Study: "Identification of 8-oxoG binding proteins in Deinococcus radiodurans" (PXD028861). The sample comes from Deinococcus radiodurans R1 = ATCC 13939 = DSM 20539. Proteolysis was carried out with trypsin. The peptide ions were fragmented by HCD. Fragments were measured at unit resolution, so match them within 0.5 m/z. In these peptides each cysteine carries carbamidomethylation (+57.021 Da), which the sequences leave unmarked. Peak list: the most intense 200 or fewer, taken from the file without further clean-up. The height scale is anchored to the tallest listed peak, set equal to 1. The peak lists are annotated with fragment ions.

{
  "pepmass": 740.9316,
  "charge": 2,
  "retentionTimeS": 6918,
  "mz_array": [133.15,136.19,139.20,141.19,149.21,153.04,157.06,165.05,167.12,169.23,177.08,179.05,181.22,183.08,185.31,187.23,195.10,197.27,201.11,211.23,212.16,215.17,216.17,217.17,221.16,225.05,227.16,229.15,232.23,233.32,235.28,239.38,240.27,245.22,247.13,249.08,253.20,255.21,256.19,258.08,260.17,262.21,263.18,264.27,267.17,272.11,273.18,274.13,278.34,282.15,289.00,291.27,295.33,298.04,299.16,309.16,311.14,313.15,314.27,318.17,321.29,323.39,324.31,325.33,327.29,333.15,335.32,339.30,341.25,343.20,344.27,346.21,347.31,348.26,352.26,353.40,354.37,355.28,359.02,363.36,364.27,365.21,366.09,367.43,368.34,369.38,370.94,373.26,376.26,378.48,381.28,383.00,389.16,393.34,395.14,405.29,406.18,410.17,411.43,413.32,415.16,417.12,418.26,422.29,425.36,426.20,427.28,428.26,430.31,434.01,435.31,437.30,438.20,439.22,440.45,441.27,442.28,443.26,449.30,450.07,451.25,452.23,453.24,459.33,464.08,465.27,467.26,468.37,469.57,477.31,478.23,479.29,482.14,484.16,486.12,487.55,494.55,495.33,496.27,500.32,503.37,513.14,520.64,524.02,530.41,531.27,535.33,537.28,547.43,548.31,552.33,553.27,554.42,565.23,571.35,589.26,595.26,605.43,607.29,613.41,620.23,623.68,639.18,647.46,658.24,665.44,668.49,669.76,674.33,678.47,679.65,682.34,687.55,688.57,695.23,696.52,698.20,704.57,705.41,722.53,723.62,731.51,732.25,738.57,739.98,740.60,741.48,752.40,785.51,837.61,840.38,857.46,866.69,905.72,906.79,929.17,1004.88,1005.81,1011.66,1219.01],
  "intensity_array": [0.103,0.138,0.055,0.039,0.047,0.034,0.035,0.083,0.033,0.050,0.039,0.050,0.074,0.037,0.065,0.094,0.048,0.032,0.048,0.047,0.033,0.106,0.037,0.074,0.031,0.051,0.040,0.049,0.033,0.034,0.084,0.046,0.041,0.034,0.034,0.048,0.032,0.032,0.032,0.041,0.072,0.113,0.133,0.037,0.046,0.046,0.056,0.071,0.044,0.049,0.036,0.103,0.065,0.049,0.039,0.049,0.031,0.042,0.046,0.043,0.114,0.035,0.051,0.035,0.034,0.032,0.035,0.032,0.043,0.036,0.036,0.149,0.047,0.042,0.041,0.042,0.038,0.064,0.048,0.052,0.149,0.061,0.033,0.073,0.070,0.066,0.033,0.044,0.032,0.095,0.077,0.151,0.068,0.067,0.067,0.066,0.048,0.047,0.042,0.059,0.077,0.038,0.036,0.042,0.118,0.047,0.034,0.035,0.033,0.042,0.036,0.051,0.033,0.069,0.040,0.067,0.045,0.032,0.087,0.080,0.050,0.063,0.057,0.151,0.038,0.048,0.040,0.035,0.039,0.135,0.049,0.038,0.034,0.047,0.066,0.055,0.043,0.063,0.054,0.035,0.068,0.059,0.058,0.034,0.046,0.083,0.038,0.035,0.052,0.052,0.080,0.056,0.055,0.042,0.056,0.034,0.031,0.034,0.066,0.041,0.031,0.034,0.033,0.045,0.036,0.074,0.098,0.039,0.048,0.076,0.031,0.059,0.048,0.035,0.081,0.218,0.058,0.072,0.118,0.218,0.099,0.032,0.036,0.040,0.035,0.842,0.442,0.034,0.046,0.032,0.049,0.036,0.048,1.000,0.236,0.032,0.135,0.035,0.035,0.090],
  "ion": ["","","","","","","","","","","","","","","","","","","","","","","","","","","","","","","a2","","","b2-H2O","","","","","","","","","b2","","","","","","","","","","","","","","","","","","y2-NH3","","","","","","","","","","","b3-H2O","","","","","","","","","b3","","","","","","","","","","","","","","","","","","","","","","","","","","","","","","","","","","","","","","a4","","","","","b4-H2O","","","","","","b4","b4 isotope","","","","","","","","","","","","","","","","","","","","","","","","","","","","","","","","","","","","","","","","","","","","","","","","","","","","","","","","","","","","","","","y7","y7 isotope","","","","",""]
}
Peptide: YVTLVPILPFYR [90%]
Mods: none; Elemental formula: C75H113N15O16; Calculated mass: 1479.8490 Da; Explained intensity: 17%; Cleavages seen: 4 of 11; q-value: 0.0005; From protein: Phytoene dehydrogenase (DR_0861, Q9RW08); Protein positions: 120-131; Protein's organism: Deinococcus radiodurans; Neutral mass: 1479.849 Da